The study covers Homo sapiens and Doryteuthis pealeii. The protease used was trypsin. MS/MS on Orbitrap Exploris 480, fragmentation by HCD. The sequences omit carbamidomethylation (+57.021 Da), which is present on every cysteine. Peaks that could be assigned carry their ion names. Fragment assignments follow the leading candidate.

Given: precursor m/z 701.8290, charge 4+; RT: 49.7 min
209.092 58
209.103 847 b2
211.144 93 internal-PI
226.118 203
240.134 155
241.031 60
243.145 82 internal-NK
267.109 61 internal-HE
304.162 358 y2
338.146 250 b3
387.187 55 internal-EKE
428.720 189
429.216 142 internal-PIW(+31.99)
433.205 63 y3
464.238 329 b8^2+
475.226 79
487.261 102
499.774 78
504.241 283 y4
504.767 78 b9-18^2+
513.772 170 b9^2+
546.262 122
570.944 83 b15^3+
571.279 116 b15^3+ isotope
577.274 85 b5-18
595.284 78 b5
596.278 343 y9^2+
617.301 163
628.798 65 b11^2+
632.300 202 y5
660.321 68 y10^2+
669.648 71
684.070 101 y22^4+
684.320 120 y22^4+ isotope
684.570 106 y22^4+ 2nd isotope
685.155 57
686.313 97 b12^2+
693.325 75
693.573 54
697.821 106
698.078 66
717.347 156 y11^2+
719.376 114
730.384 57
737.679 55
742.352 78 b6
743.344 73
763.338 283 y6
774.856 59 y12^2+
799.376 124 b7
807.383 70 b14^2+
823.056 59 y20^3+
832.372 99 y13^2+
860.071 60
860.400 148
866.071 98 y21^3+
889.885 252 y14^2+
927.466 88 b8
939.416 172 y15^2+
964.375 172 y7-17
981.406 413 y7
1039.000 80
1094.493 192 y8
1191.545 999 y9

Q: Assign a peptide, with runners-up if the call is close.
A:
  AHEKEFGKVDDDNKPIW(+31.99)MQAEER, 90%